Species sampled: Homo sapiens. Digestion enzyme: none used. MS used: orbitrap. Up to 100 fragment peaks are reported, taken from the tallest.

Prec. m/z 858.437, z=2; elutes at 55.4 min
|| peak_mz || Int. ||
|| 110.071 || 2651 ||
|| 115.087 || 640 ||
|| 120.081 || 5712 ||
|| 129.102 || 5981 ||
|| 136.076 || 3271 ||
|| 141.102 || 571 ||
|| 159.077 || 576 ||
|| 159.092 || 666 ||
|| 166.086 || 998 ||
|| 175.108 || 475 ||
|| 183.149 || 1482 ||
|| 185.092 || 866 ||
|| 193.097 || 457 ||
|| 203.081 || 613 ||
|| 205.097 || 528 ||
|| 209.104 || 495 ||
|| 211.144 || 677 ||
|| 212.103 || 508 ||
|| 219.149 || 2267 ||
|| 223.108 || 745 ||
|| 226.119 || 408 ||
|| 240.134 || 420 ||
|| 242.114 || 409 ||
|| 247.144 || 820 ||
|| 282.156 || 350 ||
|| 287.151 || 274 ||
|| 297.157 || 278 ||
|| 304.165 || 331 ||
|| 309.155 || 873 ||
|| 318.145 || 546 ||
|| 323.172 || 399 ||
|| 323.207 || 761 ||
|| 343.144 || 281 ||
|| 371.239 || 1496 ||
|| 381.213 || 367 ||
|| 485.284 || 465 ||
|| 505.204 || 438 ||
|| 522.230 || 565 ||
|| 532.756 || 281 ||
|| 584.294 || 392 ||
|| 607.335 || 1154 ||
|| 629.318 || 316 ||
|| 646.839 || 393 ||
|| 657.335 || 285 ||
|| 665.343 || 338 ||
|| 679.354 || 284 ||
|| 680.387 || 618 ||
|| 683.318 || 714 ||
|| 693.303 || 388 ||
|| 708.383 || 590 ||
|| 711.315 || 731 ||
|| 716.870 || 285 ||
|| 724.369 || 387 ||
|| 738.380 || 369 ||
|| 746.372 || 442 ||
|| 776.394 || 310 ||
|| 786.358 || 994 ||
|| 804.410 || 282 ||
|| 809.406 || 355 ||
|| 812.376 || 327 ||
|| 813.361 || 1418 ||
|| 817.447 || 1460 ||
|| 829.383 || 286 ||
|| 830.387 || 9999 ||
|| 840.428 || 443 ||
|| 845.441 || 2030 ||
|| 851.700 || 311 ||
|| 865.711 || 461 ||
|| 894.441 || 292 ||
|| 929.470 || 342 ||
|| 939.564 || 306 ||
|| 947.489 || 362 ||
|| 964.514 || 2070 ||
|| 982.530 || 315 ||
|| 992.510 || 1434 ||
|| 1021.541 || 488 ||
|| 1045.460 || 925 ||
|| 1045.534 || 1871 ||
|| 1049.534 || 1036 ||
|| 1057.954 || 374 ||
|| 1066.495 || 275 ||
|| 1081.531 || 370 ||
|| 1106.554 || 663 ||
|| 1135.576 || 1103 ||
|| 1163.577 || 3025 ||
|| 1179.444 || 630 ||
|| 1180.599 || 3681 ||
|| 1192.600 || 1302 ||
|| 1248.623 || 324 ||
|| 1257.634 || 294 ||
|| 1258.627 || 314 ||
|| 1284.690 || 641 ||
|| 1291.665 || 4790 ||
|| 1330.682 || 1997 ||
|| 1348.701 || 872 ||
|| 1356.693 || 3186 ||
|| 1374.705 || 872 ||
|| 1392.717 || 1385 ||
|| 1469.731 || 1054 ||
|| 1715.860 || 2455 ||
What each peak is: 166.09 = y1, 223.11 = y2, 724.37 = y8, 1469.73 = y14, 247.14 = b2, 304.17 = b3, 607.34 = b5, 708.38 = b6, 845.44 = b7, 992.51 = b8, 1049.53 = b9, 1106.55 = b10, 1163.58 = b11, 1291.67 = b12, 1392.72 = b13, 205.10 = y2-H2O, 1248.62 = y12-NH3, 1374.71 = b13-H2O, 738.38 = b14-H2O++, 219.15 = a2, 680.39 = a6, 817.45 = a7, 964.51 = a8, 1021.54 = a9, 1135.58 = a11, 1715.86 = precursor, 110.07 = imm. H, 120.08 = imm. F
Peptide: VFGFRTHFGGGKTTGF
Confidence in the match: 99%
Other candidates: -
Monoisotopic mass: 1714.8580 Da
Intensity explained: 39%
Organism: Homo sapiens
Neutral mass: 1714.859 Da
Order not fixed by the main ion series: V1-F2, F4-R5